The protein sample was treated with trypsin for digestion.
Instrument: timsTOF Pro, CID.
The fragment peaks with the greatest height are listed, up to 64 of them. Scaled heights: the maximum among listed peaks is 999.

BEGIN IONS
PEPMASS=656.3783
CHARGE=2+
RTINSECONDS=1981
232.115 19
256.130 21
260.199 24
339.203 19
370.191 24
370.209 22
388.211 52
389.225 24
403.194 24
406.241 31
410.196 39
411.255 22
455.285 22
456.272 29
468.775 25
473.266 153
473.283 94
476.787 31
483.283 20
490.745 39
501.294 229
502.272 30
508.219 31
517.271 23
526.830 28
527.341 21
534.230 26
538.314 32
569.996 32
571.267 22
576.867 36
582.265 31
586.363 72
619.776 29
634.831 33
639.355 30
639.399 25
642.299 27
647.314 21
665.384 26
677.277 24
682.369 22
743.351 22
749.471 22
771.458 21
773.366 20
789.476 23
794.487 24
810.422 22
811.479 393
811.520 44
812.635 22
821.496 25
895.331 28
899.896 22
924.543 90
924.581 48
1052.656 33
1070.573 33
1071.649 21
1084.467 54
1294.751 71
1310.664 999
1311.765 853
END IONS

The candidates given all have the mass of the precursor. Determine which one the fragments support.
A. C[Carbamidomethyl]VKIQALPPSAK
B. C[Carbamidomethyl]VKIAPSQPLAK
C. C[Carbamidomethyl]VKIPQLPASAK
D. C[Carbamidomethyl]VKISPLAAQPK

It is C, C[Carbamidomethyl]VKIPQLPASAK.

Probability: 99%
Assigned peaks:
a2	232.115
internal PAS	256.130
b3-H2O	370.191
b3	388.211
y8²⁺	406.241
b8²⁺	468.775
y5	473.266
b4-H2O	483.283
b4	501.294
y10²⁺	526.830
y6	586.363
y8	811.479
y9	924.543
y10	1052.656
precursor	1311.765